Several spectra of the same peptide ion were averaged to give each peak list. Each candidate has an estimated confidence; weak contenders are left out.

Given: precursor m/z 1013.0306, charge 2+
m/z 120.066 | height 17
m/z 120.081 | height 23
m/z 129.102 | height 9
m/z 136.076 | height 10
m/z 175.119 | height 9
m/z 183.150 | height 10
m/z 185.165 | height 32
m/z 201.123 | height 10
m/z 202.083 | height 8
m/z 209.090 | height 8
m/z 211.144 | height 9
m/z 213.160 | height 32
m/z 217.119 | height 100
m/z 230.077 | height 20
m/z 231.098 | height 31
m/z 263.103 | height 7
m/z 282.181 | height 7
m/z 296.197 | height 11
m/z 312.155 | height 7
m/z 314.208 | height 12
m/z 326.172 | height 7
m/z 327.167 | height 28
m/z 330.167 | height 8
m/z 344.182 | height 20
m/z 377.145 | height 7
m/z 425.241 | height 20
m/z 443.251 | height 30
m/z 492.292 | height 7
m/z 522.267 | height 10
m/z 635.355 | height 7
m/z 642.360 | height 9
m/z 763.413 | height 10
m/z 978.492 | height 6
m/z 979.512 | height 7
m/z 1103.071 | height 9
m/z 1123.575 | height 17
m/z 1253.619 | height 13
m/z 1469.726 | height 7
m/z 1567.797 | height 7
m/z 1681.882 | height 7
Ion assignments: y1 (120.07), y2 (217.12), y13 (1469.73), b2 (213.16), b3 (314.21), b4 (443.25), b14 (1567.80), y3-H2O (327.17), b3-H2O (296.20), b4-H2O (425.24), a2 (185.17), int VT (201.12), int TE (231.10), int FD (263.10), int VTE-H2O (312.16), int TEI-H2O (326.17), int VTE (330.17), int TEI (344.18), int HLIQ (492.29), Imm-F (120.08)
Ranking: {"IVTEIFDEVAEAHLIQPT": "good"}
Bond coverage: 7 of 17; Taxon: Escherichia coli; Residues the ladder does not order: I1-V2, F6-L14, I15-Q16

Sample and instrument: The sample is from Escherichia coli. Tandem mass spectra were obtained by HCD.